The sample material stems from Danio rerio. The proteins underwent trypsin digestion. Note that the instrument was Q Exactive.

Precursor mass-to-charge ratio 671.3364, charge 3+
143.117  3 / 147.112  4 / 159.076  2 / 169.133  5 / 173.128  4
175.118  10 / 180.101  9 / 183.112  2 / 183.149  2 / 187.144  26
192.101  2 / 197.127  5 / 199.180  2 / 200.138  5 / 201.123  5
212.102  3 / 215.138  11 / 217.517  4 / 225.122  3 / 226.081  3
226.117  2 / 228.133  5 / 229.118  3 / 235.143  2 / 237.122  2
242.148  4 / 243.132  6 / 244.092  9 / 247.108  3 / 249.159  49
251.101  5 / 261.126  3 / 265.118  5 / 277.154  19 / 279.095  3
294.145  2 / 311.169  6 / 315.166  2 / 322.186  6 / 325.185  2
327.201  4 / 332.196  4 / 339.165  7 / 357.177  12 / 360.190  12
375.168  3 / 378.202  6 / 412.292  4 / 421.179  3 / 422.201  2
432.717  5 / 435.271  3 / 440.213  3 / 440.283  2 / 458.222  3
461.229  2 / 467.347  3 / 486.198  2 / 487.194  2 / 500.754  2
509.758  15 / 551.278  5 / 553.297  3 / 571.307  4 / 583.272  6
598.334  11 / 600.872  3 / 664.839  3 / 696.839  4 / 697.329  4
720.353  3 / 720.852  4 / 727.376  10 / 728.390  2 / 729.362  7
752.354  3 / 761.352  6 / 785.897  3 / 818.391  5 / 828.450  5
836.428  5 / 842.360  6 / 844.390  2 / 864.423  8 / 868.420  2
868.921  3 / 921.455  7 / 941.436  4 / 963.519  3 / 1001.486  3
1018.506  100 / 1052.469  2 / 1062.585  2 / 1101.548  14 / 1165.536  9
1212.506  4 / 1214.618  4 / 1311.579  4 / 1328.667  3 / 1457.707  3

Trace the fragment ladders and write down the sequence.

Charge 3+ and m/z 671.3364 put the neutral mass of the precursor at 2010.987 Da.

Take water plus a proton (19.018) as the start and read the y series from the C-terminus:
y1 175.118: +156.100 = R
y2 322.186: +147.068 = F
y3 435.271: +113.085 = L/I
y4 598.334: +163.063 = Y
y5 727.376: +129.042 = E
y6 864.423: +137.047 = H
y7 921.455: +57.032 = G
y8 1018.506: +97.051 = P
y9 1165.536: +147.030 = M(+15.99)
From the last y ion up to MH+: 846.46 = an unread stretch

b ions: N-terminus first, starting mass one proton (1.007):
b2 277.154: +276.147 = a mass that would fit L/I + Y
b3 378.202: +101.048 = T

b 378.202 plus y 1165.536 differs from the neutral mass plus two protons by 469.26 = an unread stretch

Combined: <276.147>T<469.26>M[Oxidation]PGHEYLFR. These steps give only the mass of each gap. I and L are not distinguished.

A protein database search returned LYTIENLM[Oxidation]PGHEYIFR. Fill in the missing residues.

LY weighs 276.147, for the gap of 276.147.
IENL weighs 469.254, for the gap of 469.26.
Whole peptide: calculated 2010.987 Da, measured 2010.987.

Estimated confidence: 99%
Labelled peaks: 175.118 is y(1) | 187.144 is int. TI-CO | 197.127 is int. TI-H2O | 200.138 is int. NL-CO | 215.138 is int. TI | 225.122 is int. IE-H2O | 226.081 is int. EN-H2O | 228.133 is int. NL | 237.122 is int. YT-CO | 243.132 is int. IE | 244.092 is int. EN | 247.108 is int. YT-H2O | 249.159 is a(2) | 261.126 is int. LM[Oxidation] | 265.118 is int. YT | 277.154 is b(2) | 322.186 is y(2) | 339.165 is int. IEN-H2O | 357.177 is int. IEN | 360.190 is b(3)-H2O | 375.168 is int. NLM[Oxidation] | 378.202 is b(3) | 421.179 is int. PGHE | 432.717 is y(6)++ | 435.271 is y(3) | 458.222 is int. TIEN | 461.229 is y(7)++ | 487.194 is int. GHEY | 500.754 is y(8)-H2O++ | 509.758 is y(8)++ | 551.278 is y(9)-CH4SO++ | 583.272 is y(9)++ | 598.334 is y(4) | 664.839 is y(11)-CH4SO++ | 696.839 is y(11)++ | 697.329 is int. PGHEYI | 727.376 is y(5) | 729.362 is y(12)-CH4SO++ | 752.354 is y(12)-H2O++ | 761.352 is y(12)++ | 836.428 is y(14)-CH4SO++ | 864.423 is y(6) | 868.420 is y(14)++ | 868.921 is y(14)++ iso1 | 921.455 is y(7) | 941.436 is y(15)-NH3++ | 1001.486 is y(8)-NH3 | 1018.506 is y(8) | 1101.548 is y(9)-CH4SO | 1165.536 is y(9) | 1328.667 is y(11)-CH4SO | 1457.707 is y(12)-CH4SO